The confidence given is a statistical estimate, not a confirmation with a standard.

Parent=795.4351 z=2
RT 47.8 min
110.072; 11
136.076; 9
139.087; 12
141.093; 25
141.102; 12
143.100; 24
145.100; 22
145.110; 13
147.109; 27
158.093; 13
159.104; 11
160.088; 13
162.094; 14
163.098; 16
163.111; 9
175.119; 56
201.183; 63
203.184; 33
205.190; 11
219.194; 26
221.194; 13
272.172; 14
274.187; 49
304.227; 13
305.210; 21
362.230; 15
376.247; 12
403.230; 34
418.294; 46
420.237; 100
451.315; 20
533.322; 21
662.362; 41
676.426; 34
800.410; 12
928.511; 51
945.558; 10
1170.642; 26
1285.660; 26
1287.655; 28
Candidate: [+304.2054]-DLEPTVIDEVR
Assignment confidence: 99%
Mods: an iTRAQ 8-plex tag on the N-terminus | Theoretical neutral mass: 1588.8615 Da | Measured neutral mass: 1588.856 Da | Peptide ends: one end was not made by the enzyme | Order not fixed by the main ion series: P4-D8
Peak assignments: {"158.093": "y1-NH3", "175.119": "y1", "274.187": "y2", "403.230": "y3", "420.237": "b1", "533.322": "b2", "662.362": "b3", "928.511": "y8", "1170.642": "y10"}

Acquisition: The material is from Homo sapiens. Recorded for this sample: material: uterosacral ligament connective tissue. Digestion was done with trypsin. Acquired on Q Exactive.